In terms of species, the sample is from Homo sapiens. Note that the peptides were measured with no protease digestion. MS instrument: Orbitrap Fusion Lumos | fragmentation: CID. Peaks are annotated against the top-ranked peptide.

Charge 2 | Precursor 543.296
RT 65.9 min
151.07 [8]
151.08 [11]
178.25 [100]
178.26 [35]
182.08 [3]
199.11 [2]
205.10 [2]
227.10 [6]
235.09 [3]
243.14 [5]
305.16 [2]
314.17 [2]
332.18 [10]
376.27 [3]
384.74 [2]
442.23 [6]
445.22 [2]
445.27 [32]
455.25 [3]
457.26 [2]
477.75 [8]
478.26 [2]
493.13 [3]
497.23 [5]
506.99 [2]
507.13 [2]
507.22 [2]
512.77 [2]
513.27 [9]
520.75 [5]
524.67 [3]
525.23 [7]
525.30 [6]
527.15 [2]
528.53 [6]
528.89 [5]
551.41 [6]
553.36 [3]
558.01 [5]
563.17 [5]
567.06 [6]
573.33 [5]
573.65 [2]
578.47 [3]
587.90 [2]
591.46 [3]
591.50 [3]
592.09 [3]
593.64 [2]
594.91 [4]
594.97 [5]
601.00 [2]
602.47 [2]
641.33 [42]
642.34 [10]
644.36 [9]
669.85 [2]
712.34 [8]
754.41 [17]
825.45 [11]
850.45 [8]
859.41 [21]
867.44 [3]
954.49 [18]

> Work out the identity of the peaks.
y3 +AEL (332.18), y4 +I (445.27), y5 +Q (573.33), y6 +A (644.36), b3 +AEL (314.17), b4 +Q (442.23), b5 +A (513.27), b6 +Q (641.33), b7 +I (754.41), b8 +A (825.45), b9 +E (954.49), y2-H2O (243.14)

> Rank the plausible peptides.
AELQAQIAEL
Estimated probability: 0.99

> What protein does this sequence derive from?
Myosin-9 (MYH9, P35579), residues 1065 to 1074.

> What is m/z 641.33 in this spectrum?
The signal at m/z 641.33 is annotated b6: the first 6 residues (AELQAQ), charge 1+.

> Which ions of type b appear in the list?
b3, b4, b5, b6, b7, b8 and b9.